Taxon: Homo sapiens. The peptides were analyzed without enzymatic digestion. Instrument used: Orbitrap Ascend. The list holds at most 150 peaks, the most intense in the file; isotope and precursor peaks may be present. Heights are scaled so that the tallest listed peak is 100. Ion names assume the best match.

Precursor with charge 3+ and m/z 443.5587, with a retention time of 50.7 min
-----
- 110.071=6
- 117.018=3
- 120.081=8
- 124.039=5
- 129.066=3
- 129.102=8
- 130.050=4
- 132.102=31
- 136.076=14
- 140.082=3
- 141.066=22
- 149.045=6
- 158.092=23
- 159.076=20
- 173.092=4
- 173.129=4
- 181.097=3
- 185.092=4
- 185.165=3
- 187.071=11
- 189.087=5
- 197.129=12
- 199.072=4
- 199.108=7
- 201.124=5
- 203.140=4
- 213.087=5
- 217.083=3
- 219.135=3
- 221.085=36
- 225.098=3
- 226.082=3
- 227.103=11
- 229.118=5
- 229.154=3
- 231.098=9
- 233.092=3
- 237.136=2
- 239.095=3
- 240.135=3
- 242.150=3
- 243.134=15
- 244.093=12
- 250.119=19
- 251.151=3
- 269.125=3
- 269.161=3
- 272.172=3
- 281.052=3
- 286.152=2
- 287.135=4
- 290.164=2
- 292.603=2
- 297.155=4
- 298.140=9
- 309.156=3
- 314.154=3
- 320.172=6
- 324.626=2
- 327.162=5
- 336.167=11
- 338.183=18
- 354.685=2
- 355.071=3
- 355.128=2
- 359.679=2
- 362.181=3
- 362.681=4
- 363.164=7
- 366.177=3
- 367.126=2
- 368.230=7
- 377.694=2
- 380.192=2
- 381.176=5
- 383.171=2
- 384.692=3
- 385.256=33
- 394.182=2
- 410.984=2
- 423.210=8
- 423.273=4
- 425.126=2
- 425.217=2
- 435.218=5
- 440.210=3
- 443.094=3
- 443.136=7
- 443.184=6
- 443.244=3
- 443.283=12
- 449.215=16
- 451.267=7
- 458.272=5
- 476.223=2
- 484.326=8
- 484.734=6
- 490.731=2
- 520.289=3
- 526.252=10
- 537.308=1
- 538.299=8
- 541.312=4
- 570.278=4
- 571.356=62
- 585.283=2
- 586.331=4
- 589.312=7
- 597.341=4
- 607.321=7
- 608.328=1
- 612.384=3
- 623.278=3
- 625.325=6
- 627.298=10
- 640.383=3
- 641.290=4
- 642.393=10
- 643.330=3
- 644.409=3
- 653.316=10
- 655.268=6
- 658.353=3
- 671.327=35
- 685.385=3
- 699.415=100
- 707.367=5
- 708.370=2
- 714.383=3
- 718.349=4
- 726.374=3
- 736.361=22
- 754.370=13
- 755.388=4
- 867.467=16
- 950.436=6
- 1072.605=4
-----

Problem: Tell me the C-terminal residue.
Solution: Leucine or isoleucine, i.e. L/I.

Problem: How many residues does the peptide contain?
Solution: 11 residues long.

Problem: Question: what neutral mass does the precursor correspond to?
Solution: Computed: 1327.654 Da. Method: (m/z − 1.00728) × 3.

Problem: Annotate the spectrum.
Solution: y1 +L = 132.102, b2 +RE = 286.152, b3 +H = 423.210, b4 +F = 570.278, b5 +T = 671.327, b5^2+ = 336.167, b6^2+ +P = 384.692, b7^2+ +E = 449.215, b8^2+ +A = 484.734, y2-18 = 242.150, y2-17 = 243.134, b2-17 = 269.125, b5-18 = 653.316, b5-18^2+ = 327.162, b7-18^2+ = 440.210, b8-17^2+ = 476.223, b9-18^2+ = 526.252, a5 = 643.330, H immonium = 110.071, F immonium = 120.081

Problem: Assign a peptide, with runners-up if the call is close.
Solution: REHFTPEATQL
Confidence in the match: 0.99

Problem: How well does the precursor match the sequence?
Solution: Against the calculated m/z of 443.5580, the error is +1.7 ppm.

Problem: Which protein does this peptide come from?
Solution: Protein mono-ADP-ribosyltransferase PARP4 (PARP4, Q9UKK3), residues 230 to 240.

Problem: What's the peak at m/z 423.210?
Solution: m/z: 423.210 | Ion: b3 | Description: the first 3 residues (REH), charge 1+